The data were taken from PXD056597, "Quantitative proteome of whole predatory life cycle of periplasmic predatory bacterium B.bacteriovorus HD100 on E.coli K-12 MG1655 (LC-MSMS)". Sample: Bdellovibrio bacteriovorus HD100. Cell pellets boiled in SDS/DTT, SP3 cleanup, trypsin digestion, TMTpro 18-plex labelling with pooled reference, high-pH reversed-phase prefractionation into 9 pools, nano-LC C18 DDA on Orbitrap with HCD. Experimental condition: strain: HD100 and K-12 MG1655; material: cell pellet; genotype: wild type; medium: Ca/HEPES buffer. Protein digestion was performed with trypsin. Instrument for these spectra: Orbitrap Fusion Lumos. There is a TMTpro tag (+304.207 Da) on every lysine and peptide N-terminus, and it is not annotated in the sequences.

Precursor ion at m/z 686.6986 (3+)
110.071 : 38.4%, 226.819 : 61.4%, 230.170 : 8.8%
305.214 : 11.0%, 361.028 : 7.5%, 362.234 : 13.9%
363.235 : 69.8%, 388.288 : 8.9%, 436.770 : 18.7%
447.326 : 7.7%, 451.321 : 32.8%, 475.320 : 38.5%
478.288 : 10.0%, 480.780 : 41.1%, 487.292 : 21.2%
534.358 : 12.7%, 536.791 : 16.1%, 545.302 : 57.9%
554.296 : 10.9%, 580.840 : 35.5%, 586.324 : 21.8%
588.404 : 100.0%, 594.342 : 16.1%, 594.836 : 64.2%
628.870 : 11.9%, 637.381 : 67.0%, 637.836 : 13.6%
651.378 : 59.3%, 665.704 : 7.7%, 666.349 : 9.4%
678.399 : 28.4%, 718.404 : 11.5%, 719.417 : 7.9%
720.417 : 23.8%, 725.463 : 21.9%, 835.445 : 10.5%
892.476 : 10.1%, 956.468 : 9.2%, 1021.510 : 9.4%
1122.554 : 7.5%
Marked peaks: 451.32 (y1) | 956.47 (y6) | 362.23 (b1) | 475.32 (b2) | 588.40 (b3) | 725.46 (b4) | 363.24 (b4^2) | 436.77 (b5^2) | 487.29 (b6^2) | 637.84 (b9^2) | 666.35 (b10^2) | 534.36 (y2-CH4SO) | 720.42 (y4-CH4SO) | 835.45 (y5-CH4SO) | 1021.51 (y7-CH4SO) | 1122.55 (y8-CH4SO) | 478.29 (b6-H2O^2) | 447.33 (a2) | 110.07 (imm H) | 305.21 (intact tag)
Best hit: GIIHFTEGDGEM(+15.99)K (confidence 99%)
PTMs: oxidation on M12
Chemical formula: C78[13C]14H146N18[15N]4O28S
Bond coverage: 10 of 12
From protein: Superoxide dismutase [Cu-Zn] (sodC, Q6MR06)
Protein's organism: Bdellovibrio bacteriovorus
Measured neutral mass: 2057.074 Da